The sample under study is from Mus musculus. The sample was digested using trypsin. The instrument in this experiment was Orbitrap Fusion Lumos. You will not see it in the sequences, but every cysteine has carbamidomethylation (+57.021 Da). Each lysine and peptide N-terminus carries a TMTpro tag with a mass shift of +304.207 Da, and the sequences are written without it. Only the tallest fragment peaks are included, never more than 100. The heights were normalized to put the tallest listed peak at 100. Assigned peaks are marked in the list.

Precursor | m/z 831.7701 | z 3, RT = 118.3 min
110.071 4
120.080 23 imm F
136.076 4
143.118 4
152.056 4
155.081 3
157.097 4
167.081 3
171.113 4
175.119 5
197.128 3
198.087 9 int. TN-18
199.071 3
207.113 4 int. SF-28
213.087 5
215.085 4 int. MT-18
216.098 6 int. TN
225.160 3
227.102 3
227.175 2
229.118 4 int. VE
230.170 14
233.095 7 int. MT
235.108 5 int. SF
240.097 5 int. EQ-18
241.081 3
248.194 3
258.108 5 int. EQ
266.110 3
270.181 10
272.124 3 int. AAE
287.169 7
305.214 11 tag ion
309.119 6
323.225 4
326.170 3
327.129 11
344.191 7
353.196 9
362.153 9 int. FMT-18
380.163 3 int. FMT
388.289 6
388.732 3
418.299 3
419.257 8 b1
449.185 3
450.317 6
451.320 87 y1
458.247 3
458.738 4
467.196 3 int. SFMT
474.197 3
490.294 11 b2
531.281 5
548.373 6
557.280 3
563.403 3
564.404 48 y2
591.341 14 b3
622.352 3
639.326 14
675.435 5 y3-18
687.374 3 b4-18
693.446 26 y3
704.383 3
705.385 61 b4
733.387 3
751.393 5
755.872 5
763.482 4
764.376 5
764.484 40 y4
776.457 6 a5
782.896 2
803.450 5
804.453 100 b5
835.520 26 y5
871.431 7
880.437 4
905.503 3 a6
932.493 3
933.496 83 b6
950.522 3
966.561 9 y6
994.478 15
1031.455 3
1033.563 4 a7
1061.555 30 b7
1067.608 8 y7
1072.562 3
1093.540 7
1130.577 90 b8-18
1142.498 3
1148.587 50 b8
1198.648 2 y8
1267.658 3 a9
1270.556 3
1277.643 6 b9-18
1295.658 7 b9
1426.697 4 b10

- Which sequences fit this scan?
  NATNVEQSFMTMAAEIK [very high]

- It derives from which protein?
  Ras-related protein Rab-1A (Rab1a, P62821), residues 157 to 173.

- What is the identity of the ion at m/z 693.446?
  Ion: y3. m/z: 693.446. Corresponds to the last 3 residues (EIK), charge 1+.

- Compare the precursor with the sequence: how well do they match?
  Theoretical m/z = 831.7706, thus error = -0.6 ppm.